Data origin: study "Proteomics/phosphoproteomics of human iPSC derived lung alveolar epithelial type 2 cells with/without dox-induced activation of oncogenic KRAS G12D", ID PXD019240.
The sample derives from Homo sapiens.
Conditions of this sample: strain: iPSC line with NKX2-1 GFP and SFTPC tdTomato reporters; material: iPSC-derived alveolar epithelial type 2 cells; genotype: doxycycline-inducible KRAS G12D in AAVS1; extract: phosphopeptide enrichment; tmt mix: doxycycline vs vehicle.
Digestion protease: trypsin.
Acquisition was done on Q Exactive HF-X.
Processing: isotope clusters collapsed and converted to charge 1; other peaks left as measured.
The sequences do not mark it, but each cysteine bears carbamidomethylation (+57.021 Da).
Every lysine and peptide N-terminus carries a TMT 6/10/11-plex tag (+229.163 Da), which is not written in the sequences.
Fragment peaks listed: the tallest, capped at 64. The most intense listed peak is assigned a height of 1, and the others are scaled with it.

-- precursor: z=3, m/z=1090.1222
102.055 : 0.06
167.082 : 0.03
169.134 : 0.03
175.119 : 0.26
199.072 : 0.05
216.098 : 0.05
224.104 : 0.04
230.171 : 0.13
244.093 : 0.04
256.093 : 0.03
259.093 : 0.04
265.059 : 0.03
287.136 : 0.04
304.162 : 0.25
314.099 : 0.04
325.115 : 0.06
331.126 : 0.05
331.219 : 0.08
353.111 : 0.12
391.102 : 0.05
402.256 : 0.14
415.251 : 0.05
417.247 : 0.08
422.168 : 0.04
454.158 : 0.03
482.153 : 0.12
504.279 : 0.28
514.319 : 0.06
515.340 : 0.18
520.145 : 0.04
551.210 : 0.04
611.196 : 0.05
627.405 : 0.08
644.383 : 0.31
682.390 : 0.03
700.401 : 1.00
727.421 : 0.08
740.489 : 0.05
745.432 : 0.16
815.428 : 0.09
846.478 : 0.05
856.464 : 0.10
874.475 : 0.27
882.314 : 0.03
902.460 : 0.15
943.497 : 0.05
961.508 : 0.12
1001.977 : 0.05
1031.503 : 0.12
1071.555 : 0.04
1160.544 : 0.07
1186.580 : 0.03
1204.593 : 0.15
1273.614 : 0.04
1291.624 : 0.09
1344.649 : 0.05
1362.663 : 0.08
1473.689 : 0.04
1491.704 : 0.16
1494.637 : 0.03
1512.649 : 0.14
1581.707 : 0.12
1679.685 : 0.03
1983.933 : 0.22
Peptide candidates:
#1 TALETESQDSAEPS(ph)GS(ph)EEESDPVSLER (confidence 99%)
Molecular formula: C123[13C]4H205N32[15N]O63P2; Cleavages seen: 20 of 26; From protein: Nestin (NES, P48681); Position in protein: 1483-1509; Protein's organism: Homo sapiens; Observed mass: 3267.345 Da
Annotation: E immonium (102.055) | y1 (175.119) | int(SQ) (216.098) | cleaved tag (230.171) | int(QD) (244.093) | int(EE) (259.093) | int(PS(ph)) (265.059) | y2-NH3 (287.136) | y2 (304.162) | int(SQD) (331.126) | b1 (331.219) | b2 (402.256) | y3 (417.247) | y4 (504.279) | b3 (515.340) | b4 (644.383) | y6-H2O (682.390) | y6 (700.401) | b5-H2O (727.421) | b5 (745.432) | y7 (815.428) | a6 (846.478) | b6-H2O (856.464) | b6 (874.475) | y8 (902.460) | b7-H2O (943.497) | b7 (961.508) | y9 (1031.503) | b8-H2O (1071.555) | y10 (1160.544) | b9-H2O (1186.580) | b9 (1204.593) | b10-H2O (1273.614) | b10 (1291.624) | b11-H2O (1344.649) | b11 (1362.663) | b12-H2O (1473.689) | b12 (1491.704) | y15-H3PO4 (1679.685)